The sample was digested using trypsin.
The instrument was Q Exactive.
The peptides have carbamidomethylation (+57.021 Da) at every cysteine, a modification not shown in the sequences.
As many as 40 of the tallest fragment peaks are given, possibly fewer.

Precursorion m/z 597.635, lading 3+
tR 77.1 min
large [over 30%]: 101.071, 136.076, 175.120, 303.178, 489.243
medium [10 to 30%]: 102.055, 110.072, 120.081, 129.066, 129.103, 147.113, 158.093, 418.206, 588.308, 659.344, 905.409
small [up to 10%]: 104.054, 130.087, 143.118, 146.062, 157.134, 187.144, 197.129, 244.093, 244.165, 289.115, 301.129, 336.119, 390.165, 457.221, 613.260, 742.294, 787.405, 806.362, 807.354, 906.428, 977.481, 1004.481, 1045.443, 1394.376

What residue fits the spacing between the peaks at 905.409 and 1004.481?
Difference 99.072, in line with valine (V) (residue mass 99.068).

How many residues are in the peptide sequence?
Length: 17 residues.

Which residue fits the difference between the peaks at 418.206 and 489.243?
Measured gap 71.037 versus residue mass 71.037: a match to alanine (A).

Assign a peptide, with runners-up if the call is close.
N[+0.9840]GYLYHGVVQAVADGAR, confident, 98%

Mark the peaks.
101.071,Imm-Q
110.072,Imm-H
129.066,internal-GA
136.076,Imm-Y
158.093,y1-NH3
175.120,y1
244.093,internal-ADG
301.129,internal-YH
303.178,y3
336.119,b3
418.206,y4
457.221,internal-YHGV
489.243,y5
588.308,y6
659.344,y7
787.405,y8
905.409,b8
1004.481,b9

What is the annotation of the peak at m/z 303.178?
m/z: 303.178 | Ion: y3 | Description: the last 3 residues (GAR), charge 1+